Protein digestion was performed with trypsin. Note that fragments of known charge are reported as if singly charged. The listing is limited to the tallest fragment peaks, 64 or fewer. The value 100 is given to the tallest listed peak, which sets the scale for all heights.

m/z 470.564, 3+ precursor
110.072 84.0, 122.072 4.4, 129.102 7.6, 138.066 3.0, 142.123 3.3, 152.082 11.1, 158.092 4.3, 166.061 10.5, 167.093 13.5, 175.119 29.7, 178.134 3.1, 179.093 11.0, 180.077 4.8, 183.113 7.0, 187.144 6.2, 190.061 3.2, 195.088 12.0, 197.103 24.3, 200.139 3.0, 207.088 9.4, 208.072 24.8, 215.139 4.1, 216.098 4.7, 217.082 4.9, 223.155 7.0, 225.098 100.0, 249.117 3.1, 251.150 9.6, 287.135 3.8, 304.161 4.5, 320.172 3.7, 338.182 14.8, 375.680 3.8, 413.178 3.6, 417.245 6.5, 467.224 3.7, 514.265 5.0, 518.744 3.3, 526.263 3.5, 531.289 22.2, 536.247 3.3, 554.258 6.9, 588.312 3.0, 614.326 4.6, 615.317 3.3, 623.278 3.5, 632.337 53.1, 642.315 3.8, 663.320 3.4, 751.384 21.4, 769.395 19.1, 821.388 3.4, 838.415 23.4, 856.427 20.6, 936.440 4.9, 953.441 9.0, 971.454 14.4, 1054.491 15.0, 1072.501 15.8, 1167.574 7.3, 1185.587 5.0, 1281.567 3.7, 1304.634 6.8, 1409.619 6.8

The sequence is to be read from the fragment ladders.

From precursor m/z 470.564 and charge 3+, the neutral mass comes to 1408.670 Da.

The y series goes from the C-terminus, and its starting value is water plus a proton (19.018):
y1 175.119: +156.101 = R
y2 304.161: +129.042 = E
y3 417.245: +113.084 = L/I
y4 531.289: +114.044 = N
y5 632.337: +101.048 = T
y6 769.395: +137.058 = H
y7 856.427: +87.032 = S
y8 971.454: +115.027 = D
y9 1072.501: +101.047 = T
y10 1185.587: +113.086 = L/I
End of the y ladder to MH+: 224.09 = possibly H + S (order not shown)

For the b series, read from the N-terminus and start from a proton (1.007):
b2 225.098: +224.091 = possibly H + S (order not shown)
b3 338.182: +113.084 = L/I
b5 554.258: +216.076 = possibly D + T, or E + S (order not shown)

Reading, N- to C-terminus: {224.091}LTDSHTNLER (unresolved stretches are given as masses). Read L as L or I.

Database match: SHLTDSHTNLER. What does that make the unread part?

The gap of 224.091 is SH, calculated 224.091.
Total: 1408.670 Da calculated, 1408.670 Da from the precursor.

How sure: 99%
Peak labels:
| m/z | ion |
|---|---|
| 175.119 | y1 +R |
| 304.161 | y2 +E |
| 417.245 | y3 +L |
| 531.289 | y4 +N |
| 632.337 | y5 +T |
| 769.395 | y6 +H |
| 856.427 | y7 +S |
| 971.454 | y8 +D |
| 1072.501 | y9 +T |
| 1185.587 | y10 +L |
| 225.098 | b2 +SH |
| 338.182 | b3 +L |
| 554.258 | b5 +TD |
| 158.092 | y1-NH3 |
| 287.135 | y2-NH3 |
| 514.265 | y4-NH3 |
| 614.326 | y5-H2O |
| 751.384 | y6-H2O |
| 838.415 | y7-H2O |
| 953.441 | y8-H2O |
| 1054.491 | y9-H2O |
| 1167.574 | y10-H2O |
| 1304.634 | y11-H2O |
| 207.088 | b2-H2O |
| 320.172 | b3-H2O |
| 536.247 | b5-H2O |
| 623.278 | b6-H2O |
| 197.103 | a2 |
| 526.263 | a5 |
| 187.144 | LT-CO internal |
| 215.139 | LT internal |
| 216.098 | TN internal |
| 217.082 | TD internal |
| 223.155 | HL-CO internal |
| 251.150 | HL internal |
| 467.224 | HLTD internal |
| 110.072 | imm. H |